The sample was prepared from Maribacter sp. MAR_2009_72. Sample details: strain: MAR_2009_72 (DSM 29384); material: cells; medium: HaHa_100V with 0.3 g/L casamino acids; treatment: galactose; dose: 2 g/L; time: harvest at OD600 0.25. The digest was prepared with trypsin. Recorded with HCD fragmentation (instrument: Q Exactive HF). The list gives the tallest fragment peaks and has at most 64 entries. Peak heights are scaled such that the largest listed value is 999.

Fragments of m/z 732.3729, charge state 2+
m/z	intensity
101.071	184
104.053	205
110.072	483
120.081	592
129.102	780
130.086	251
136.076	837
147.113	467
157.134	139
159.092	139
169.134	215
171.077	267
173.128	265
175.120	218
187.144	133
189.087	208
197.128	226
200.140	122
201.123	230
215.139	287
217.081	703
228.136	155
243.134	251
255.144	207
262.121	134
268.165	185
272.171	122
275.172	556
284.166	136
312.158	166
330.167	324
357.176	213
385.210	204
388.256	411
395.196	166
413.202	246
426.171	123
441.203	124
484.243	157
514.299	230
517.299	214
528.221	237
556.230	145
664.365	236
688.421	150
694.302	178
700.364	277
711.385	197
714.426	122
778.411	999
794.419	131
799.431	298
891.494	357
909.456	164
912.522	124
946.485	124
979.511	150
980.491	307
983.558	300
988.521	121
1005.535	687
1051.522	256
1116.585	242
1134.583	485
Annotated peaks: y(7) 778.411; y(1)-18 129.102; b(2) 217.081; y(9) 1005.535; Imm-F 120.081; y(3) 275.172; y(10) 1134.583; y(1) 147.113; y(4) 388.256; y(8) 891.494; b(3) 330.167; int. LE-28 215.139; y(1)-17 130.086; int. LE 243.134; y(6) 664.365; y(2)-17 201.123; y(5) 517.299; int. LEN 357.176; a(2) 189.087; b(3)-18 312.158; int. NI 228.136; b(5)-17 556.230; int. NF 262.121; b(4)-18 441.203; y(2)-18 200.140; y(9)-17 988.521
Top hit: TDLENINFEIGAK
Reliability: near certain, 99%
Molecular formula: C64H102N16O23
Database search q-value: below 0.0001
From protein: C4-type zinc ribbon domain-containing protein (SAMN05192540_0260, A0A1H4JD44)
Location: 59-71
Precursor neutral mass: 1462.731 Da
Residues the ladder does not order: T1-D2, G11-A12